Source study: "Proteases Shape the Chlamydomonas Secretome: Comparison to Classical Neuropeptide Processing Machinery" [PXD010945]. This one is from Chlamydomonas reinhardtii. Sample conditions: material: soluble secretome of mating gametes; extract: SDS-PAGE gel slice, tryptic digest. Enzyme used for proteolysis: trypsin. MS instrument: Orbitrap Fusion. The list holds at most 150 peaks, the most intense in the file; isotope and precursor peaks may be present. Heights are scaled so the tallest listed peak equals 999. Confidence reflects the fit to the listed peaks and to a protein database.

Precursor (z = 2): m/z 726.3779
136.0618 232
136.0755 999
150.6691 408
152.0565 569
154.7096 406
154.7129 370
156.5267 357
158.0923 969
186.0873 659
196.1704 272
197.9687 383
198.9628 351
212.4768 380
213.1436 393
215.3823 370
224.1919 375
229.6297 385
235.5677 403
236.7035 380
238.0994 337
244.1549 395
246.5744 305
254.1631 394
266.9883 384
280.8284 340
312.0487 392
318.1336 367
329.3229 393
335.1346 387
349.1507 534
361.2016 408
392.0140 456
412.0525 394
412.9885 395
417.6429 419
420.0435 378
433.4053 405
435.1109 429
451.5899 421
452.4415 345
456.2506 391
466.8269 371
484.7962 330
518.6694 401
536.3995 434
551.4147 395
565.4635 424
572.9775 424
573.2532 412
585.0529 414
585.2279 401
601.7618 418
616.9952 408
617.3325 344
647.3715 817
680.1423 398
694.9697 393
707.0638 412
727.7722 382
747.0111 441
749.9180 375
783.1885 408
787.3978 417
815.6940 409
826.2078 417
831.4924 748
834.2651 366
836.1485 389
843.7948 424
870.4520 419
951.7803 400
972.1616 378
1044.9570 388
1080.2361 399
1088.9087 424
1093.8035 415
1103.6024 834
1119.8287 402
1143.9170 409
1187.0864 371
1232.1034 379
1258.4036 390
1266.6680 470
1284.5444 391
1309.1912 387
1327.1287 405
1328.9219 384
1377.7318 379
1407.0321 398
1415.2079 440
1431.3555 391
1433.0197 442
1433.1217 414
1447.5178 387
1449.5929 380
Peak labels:
- Imm-Y, 136.0755
- a2, 158.0923
- b2, 186.0873
- b3, 349.1507
- y7, 647.3715
- y9, 831.4924
- y12, 1103.6024
- y13, 1266.6680
Assignment: NAYGNTALSLATGAK
Match confidence: 90%
Formula: C62H102N18O22 | Calculated mass: 1450.7416 Da | Precursor error: -0.2 ppm | Intensity explained: 15% | Bond coverage: 4 of 14 | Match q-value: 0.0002 | From protein: Axonemal inner arm dynein I1/f subunit (FAP120, A8I2N3) | Species: Chlamydomonas reinhardtii | Precursor neutral mass: 1450.741 Da | Order taken from the database: N1-A2, G4-T6, A7-L8, S9-K15